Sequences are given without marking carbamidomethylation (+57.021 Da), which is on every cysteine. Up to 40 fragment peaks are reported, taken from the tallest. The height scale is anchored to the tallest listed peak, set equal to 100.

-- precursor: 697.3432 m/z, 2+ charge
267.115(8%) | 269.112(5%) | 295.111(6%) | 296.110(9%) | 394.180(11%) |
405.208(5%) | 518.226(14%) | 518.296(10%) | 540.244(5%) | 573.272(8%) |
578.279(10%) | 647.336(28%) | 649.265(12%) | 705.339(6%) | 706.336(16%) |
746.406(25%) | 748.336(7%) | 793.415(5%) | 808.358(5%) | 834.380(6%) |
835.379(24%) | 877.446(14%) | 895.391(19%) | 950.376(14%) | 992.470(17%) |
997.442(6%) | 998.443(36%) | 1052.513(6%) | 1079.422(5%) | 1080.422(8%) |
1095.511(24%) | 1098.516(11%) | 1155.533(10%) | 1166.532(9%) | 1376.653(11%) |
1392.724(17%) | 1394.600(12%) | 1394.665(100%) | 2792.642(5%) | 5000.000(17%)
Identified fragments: y6 = 808.36, y7 +S = 895.39, y9 +SI = 1095.51, y10 +A = 1166.53
ID: GAVASISFDDFHK (confidence 0.90)
Formula: C63H92N16O20; Calculated mass: 1392.6674 Da; Mass error: +3.2 ppm; Backbone bonds with an ion: 4 of 12; Neutral mass: 1392.672 Da
Apparently also in the isolation window: MYVYEEMVNGR [z=2] - b2 = 295.11, b3 = 394.18, y6 = 705.34, y7 = 834.38, y8 = 997.44

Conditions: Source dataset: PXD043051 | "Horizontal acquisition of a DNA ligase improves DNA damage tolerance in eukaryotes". Sample source (organism): Adineta vaga. Experimental condition: material: whole animal soluble protein extract. Digestion of the proteins employed trypsin. The instrument used was timsTOF Pro.